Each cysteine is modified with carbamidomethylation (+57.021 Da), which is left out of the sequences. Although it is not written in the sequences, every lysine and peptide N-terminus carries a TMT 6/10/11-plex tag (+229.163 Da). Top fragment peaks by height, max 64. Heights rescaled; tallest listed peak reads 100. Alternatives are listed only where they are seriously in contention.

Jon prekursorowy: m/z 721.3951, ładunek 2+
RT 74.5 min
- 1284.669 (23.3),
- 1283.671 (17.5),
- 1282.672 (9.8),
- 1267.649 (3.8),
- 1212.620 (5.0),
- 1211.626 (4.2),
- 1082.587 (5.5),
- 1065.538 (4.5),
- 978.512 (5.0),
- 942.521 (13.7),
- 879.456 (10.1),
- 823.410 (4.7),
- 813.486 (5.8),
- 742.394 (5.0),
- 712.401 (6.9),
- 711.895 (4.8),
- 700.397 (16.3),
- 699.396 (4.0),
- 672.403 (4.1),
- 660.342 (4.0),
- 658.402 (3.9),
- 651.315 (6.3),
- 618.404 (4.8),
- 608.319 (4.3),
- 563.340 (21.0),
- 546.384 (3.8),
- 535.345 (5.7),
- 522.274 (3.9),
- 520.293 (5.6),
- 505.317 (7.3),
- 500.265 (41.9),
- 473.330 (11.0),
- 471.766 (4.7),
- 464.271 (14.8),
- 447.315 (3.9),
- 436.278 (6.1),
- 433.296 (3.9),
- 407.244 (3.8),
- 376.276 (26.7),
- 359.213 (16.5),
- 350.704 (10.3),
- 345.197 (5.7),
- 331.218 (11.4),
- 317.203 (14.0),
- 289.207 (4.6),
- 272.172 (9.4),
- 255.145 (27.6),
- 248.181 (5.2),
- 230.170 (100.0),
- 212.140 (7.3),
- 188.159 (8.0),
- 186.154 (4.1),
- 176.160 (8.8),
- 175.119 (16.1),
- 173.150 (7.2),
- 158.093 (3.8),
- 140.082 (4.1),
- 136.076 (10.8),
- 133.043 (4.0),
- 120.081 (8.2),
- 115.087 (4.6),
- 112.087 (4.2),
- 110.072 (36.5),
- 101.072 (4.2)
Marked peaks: 175.12: y1 +R; 272.17: y2 +P; 500.27: y4 +PM; 742.39: y6 +LE; 879.46: y7 +H; 978.51: y8 +V; 317.20: b1 +S; 464.27: b2 +F; 563.34: b3 +V; 700.40: b4 +H; 813.49: b5 +L; 407.24: b5^2+; 942.52: b6 +E; 471.77: b6^2+; 520.29: b7^2+ +P; 158.09: y1-NH3; 255.15: y2-NH3; 289.21: a1; 436.28: a2; 535.35: a3; 672.40: a4; 110.07: H immonium; 112.09: R-NH3 immonium; 120.08: F immonium; 230.17: whole tag
Best hit: SFVHLEPMPR (prob. 99%)
Modified residues: only the fixed ones | Chemical formula: C63[13C]4H105N16[15N]O16S | Calculated monoisotopic mass: 1440.7750 Da | Error: +0.4 ppm | Share of listed intensity explained: 57% | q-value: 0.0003 | Protein match: Alpha-2-macroglobulin (A2M, A0A8C0PDB0) | Position in protein: 457-466 | Taxon: Canis lupus | Precursor neutral mass: 1440.776 Da | Order not shown by the fragments: none

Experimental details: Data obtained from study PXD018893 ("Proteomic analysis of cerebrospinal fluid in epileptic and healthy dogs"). Source organism: Canis lupus familiaris. Conditions of this sample: material: cerebrospinal fluid. Proteins were cut into peptides with trypsin. Spectra were acquired on Q Exactive Plus.